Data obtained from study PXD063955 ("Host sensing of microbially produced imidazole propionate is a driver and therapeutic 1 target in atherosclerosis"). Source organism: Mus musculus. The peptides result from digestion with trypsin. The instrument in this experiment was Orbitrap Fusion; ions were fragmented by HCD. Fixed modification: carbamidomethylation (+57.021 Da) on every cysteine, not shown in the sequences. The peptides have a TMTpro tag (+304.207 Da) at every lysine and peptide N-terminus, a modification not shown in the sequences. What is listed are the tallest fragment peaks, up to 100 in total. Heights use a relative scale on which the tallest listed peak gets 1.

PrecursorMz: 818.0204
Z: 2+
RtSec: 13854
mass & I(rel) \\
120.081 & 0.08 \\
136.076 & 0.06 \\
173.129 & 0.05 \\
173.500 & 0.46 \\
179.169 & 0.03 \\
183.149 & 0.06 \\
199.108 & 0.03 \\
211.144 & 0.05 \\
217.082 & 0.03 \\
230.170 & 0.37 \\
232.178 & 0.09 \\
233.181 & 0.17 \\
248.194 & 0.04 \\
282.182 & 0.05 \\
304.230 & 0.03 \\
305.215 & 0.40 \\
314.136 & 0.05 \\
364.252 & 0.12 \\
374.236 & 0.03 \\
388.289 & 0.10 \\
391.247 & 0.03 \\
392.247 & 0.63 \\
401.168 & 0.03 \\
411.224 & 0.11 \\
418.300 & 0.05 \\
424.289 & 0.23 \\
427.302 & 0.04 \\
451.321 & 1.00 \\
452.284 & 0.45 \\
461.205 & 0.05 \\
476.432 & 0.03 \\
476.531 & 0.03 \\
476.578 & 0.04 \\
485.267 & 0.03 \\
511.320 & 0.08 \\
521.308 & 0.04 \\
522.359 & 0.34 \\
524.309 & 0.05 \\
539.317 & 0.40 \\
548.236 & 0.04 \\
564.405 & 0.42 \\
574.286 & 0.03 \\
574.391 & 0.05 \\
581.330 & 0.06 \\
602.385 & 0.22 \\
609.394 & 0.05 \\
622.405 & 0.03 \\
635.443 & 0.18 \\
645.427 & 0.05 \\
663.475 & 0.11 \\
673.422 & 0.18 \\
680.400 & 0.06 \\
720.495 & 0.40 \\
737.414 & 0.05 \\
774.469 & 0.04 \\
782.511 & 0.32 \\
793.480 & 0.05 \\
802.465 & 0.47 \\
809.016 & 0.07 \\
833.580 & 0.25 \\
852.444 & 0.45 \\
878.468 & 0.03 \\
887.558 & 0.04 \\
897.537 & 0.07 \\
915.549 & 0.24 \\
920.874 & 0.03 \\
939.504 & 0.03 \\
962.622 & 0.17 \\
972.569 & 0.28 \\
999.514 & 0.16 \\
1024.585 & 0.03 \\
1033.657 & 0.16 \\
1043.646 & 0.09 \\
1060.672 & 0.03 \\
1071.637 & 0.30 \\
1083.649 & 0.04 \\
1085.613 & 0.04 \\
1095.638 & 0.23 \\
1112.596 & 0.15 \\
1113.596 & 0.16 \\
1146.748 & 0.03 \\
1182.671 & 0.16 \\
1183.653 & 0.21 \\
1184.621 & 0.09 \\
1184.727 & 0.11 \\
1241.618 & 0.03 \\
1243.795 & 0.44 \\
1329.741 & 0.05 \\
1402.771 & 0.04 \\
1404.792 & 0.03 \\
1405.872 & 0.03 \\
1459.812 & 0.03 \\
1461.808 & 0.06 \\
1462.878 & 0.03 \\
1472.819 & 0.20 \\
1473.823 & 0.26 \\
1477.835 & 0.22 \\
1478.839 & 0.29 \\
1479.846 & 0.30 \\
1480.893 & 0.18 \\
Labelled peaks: 282.182 int(PLA) | 305.215 intact tag | 364.252 a1 | 392.247 b1 | 411.224 int(PLAE) | 451.321 y1 | 524.309 int(PLAEL) | 564.405 y2 | 574.391 a3 | 581.330 int(PLAELG) | 602.385 b3 | 622.405 y9++ | 645.427 a4 | 663.475 y3 | 673.422 b4 | 720.495 y4 | 774.469 a5 | 802.465 b5 | 809.016 p-H2O++ | 833.580 y5 | 887.558 a6 | 897.537 b6-H2O | 915.549 b6 | 962.622 y6 | 972.569 b7 | 1033.657 y7 | 1043.646 a8 | 1071.637 b8 | 1146.748 y8 | 1184.727 b9 | 1243.795 y9
Leading candidate: SPLAELGVLK
How sure: confident, 99%
Could also be: none
Modifications: only the fixed ones; Elemental formula: C63[13C]14H133N13[15N]4O20; Calculated mass: 1634.0264 Da; Explained intensity: 45%; Bond coverage: 9 of 9; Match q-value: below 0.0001; Source protein: DNA excision repair protein ERCC-6-like (Ercc6l, Q8BHK9); Residues: 400-409; Protein's organism: Mus musculus; Observed mass: 1634.026 Da; Order taken from the database: none
Likely also present: FSPTDFLAK, charge 2, m/z 817.48; its peaks: 522.359 y2 | 539.317 b2 | 635.443 y3 | 737.414 b4 | 782.511 y4 | 852.444 b5 | 999.514 b6 | 1095.638 y7 | 1112.596 b7 | 1182.671 y8